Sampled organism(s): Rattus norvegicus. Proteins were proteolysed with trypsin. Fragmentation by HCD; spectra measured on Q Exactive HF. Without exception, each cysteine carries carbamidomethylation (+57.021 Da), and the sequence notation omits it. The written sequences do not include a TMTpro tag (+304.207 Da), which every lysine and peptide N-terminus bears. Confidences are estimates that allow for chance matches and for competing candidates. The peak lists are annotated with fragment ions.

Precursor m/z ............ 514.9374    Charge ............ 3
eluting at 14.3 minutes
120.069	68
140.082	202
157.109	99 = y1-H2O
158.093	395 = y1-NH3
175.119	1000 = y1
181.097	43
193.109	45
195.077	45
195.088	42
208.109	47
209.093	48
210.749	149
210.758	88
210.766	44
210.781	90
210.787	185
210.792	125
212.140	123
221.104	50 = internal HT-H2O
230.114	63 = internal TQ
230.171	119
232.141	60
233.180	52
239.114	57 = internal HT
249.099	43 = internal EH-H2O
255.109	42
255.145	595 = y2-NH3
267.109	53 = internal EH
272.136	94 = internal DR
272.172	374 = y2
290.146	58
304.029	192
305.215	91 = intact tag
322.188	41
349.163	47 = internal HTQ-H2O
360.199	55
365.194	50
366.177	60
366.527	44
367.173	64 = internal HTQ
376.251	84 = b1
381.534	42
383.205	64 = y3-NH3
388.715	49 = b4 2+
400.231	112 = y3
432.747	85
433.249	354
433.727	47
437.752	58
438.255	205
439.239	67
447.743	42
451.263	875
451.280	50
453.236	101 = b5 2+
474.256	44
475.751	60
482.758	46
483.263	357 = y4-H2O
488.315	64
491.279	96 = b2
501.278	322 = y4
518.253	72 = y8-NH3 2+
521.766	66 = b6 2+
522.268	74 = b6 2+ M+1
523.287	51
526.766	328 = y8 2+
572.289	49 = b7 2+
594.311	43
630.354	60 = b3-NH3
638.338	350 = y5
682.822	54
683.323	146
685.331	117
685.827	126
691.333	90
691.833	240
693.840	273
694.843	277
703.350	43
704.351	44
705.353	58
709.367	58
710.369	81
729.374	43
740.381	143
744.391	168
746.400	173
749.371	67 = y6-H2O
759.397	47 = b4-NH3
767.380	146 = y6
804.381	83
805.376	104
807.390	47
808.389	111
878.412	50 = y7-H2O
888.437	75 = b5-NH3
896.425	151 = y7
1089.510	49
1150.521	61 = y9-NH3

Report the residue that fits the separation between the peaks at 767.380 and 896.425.
The observed gap, 129.045, agrees with the residue mass of glutamate (E), 129.043.

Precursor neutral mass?
Mass (neutral) 1541.790 Da, computed as (m/z − 1.00728) × 3.

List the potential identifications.
ADREEHTQPR
Probability: 99%

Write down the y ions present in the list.
y1, y2, y3, y4, y5, y6, y7 and y8.